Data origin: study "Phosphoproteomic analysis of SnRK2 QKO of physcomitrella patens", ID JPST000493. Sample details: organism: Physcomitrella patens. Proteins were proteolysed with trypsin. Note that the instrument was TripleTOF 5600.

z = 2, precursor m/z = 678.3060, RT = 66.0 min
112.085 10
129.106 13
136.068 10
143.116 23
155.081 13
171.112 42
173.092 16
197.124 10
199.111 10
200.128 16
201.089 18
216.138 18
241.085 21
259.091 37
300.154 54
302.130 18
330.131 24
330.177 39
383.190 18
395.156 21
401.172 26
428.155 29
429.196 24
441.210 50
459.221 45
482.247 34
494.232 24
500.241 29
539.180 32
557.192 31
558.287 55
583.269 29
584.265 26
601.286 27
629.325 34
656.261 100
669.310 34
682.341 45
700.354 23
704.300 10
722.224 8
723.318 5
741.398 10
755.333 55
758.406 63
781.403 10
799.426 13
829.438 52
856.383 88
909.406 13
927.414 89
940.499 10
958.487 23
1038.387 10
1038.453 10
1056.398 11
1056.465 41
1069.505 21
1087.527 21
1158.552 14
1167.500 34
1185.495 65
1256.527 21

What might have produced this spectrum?
  VAEEATVVENS[Phospho]K (confidence 99%)

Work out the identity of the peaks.
428.16 y3, 557.19 y4, 656.26 y5, 755.33 y6, 856.38 y7, 927.41 y8, 1056.47 y9, 1185.50 y10, 1256.53 y11, 171.11 b2, 300.15 b3, 429.20 b4, 500.24 b5, 601.29 b6, 700.35 b7, 799.43 b8, 216.14 y2-H3PO4, 330.18 y3-H3PO4, 459.22 y4-H3PO4, 539.18 y4-H2O, 558.29 y5-H3PO4, 758.41 y7-H3PO4, 829.44 y8-H3PO4, 909.41 y8-H2O, 958.49 y9-H3PO4, 1038.45 y9-H2O, 1087.53 y10-H3PO4, 1167.50 y10-H2O, 1158.55 y11-H3PO4, 583.27 b6-H2O, 682.34 b7-H2O, 781.40 b8-H2O, 143.12 a2, 629.33 p-H3PO4 2+, 669.31 p-H2O 2+, 155.08 int AT-H2O, 173.09 int AT, 259.09 int EE, 330.13 int AEE

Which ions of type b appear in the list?
b2, b3, b4, b5, b6, b7 and b8.